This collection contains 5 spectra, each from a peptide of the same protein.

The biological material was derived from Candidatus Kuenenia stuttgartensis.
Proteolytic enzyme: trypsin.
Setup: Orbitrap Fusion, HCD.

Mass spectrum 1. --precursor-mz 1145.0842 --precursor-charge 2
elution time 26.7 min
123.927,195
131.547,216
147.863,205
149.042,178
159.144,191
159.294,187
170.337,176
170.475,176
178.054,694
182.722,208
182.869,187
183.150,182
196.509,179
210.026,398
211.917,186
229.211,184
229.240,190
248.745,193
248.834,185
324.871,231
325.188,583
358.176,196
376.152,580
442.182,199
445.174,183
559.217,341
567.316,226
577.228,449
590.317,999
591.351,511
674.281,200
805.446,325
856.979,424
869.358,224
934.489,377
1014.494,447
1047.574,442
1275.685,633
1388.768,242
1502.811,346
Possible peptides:
  (-17.03)-QYTSNPINIEVIESKPSTGTK - confident, 99%
Matched peaks: 590.32 is y6; 1275.69 is y12; 325.19 is int. NPI; 376.15 is b3; 577.23 is b5; 1014.49 is b9; 1047.57 is y10; 856.98 is y16^2; 934.49 is y9; 1502.81 is y14; 559.22 is b5-H2O; 805.45 is y8; 1388.77 is y13; 567.32 is int. PINIE; 674.28 is b6; 445.17 is b4-H2O

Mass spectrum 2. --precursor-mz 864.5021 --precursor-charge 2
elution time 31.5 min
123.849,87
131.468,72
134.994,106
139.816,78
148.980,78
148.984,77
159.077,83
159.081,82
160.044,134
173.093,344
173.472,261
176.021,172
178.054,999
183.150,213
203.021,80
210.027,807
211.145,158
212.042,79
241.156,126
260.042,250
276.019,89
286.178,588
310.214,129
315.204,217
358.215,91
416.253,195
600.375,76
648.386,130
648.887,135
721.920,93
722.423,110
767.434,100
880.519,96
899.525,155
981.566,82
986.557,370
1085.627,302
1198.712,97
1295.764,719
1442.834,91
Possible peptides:
  TAIFPIVSGELAITPAK - confident, 99%
Matched peaks: 1295.76 is y13; 286.18 is b3; 986.56 is y10; 173.09 is b2; 1085.63 is y11; 315.20 is y3; 183.15 is int. PI-CO; 416.25 is y4; 211.15 is int. PI; 899.53 is y9; 648.89 is y13^2 iso1; 648.39 is y13^2; 310.21 is int. PIV; 722.42 is y14^2 iso1; 1198.71 is y12; 721.92 is y14^2; 1442.83 is y14; 358.22 is int. IFP; 600.38 is y6

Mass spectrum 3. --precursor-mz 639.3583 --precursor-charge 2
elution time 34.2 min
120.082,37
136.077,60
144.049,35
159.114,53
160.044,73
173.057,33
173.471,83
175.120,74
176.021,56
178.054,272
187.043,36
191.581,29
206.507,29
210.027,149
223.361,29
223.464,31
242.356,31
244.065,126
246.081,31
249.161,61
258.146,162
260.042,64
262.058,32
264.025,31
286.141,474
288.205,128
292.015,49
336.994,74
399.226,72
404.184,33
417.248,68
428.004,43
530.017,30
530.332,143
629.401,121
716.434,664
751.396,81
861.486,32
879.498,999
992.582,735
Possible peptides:
  DGILYSVLELR - confident, 99%
Matched peaks: 879.50 is y7; 992.58 is y8; 716.43 is y6; 286.14 is b3; 258.15 is a3; 530.33 is y4; 288.21 is y2; 629.40 is y5; 175.12 is y1; 399.23 is b4; 417.25 is y3; 136.08 is immonium Y; 173.06 is b2

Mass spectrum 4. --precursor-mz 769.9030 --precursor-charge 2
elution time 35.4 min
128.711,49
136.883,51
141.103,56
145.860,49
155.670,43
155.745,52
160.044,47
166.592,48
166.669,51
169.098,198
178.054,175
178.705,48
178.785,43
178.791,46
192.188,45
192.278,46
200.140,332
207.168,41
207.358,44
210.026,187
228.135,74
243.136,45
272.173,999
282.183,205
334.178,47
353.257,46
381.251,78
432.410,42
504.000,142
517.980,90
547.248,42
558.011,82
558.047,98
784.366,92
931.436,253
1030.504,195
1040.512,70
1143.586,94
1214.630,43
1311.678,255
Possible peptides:
  NIPAIVFSYFDPR - confident, 99%
Matched peaks: 272.17 is y2; 200.14 is a2; 1311.68 is y11; 931.44 is y7; 282.18 is int. IPA; 169.10 is int. PA; 1030.50 is y8; 1143.59 is y9; 784.37 is y6; 381.25 is int. PAIV; 228.14 is b2; 141.10 is int. PA-CO; 334.18 is int. VFS; 1214.63 is y10

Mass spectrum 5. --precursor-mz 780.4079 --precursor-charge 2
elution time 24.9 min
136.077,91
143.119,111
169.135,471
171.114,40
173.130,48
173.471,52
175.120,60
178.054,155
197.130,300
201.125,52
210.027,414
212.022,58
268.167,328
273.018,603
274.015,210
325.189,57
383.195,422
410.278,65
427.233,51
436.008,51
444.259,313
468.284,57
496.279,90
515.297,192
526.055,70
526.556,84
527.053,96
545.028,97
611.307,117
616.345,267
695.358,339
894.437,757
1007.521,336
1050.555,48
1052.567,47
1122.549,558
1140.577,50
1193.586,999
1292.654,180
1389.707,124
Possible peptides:
  GLPVADIDYTAPATR - confident, 99%
Matched peaks: 1193.59 is y11; 894.44 is y8; 1122.55 is y10; 169.14 is int. PV-CO; 383.20 is int. PVAD; 695.36 is y13^2; 1007.52 is y9; 268.17 is b3; 444.26 is y4; 197.13 is int. PV; 616.35 is y6; 515.30 is y5; 1292.65 is y12; 1389.71 is y13; 611.31 is int. PVADID; 143.12 is a2; 136.08 is immonium Y; 496.28 is int. PVADI; 175.12 is y1; 427.23 is y4-NH3; 171.11 is b2

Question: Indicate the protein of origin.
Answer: BatD (KsCSTR_19080, Q1Q2F8, Kuenenia stuttgartiensis).

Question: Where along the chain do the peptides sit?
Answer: QYTSNPINIEVIESKPSTGTK (119-139), GLPVADIDYTAPATR (175-189), DGILYSVLELR (207-217), TAIFPIVSGELAITPAK (218-234), NIPAIVFSYFDPR (386-398).

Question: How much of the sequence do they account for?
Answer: They cover 77 of 613 residues (13%).